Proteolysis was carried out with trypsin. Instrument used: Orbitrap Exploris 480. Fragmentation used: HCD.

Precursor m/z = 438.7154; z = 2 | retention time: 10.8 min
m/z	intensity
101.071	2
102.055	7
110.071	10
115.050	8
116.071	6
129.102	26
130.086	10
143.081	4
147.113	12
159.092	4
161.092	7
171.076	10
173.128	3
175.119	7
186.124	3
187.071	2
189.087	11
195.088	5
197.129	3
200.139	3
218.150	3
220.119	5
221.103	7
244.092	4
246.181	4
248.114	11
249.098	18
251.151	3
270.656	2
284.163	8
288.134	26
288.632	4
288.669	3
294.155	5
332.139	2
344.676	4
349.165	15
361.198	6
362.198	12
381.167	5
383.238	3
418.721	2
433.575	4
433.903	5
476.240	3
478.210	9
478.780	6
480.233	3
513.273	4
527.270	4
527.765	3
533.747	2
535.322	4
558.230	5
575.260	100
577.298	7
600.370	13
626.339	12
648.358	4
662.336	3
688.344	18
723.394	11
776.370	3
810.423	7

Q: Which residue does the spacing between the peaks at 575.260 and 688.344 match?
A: Measured gap 113.084 versus residue mass 113.084: a match to leucine or isoleucine (L/I).

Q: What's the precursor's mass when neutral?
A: Applying (m/z − 1.00728) × 2 yields 875.416 Da.

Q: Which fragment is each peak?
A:
175.12 y1 +R
349.17 y2 +C(+71.04)
478.21 y3 +E
575.26 y4 +P
288.13 y4++
688.34 y5 +L
344.68 y5++
189.09 b2 +ST
332.14 y2-NH3
558.23 y4-NH3
171.08 b2-H2O
284.16 b3-H2O
161.09 a2
102.06 Imm-E

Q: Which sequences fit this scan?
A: STLPEC(+71.04)R
Match confidence: probable
Runners-up: none close

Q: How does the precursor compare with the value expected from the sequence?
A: The calculated m/z equals 438.7158; accordingly, the error equals -1.0 ppm.

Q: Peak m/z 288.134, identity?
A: You are looking at y4++ at m/z 288.134, which corresponds to the last 4 residues (PECR), charge 2+.

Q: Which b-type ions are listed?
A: b2.